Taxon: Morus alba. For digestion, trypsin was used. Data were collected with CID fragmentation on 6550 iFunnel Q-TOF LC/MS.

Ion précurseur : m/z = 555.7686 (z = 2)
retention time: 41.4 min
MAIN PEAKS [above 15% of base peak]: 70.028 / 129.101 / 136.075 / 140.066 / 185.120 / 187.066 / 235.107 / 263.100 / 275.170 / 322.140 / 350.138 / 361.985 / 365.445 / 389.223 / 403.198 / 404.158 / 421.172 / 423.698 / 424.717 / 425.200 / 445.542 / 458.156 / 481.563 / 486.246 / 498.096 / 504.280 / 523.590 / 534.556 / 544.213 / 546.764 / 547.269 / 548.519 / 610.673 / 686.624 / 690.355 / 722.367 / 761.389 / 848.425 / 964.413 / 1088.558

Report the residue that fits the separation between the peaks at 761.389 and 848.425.
The match is serine (S): gap 87.036, residue mass 87.032.

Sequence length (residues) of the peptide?
11 amino acid residues.

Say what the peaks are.
y1-H2O (129.101), a2 (235.107), b2 (263.100), y3 (275.170), a3 (322.140), b3 (350.138), b4 (421.172), y9^2+ (424.717), precursor-H2O^2+ (546.764), precursor-H2O^2+ 13C (547.269), y7 (690.355), y8 (761.389), y9 (848.425), b10 (964.413)

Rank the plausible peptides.
DFSAANMVGAK
Match confidence: 98%
Runners-up: none

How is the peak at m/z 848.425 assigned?
At m/z 848.425 the ion is y9, which denotes the last 9 residues (SAANMVGAK), charge 1+.

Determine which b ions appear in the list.
b2, b3, b4 and b10.

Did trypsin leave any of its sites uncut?
No site was missed.

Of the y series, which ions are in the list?
y3, y7, y8 and y9.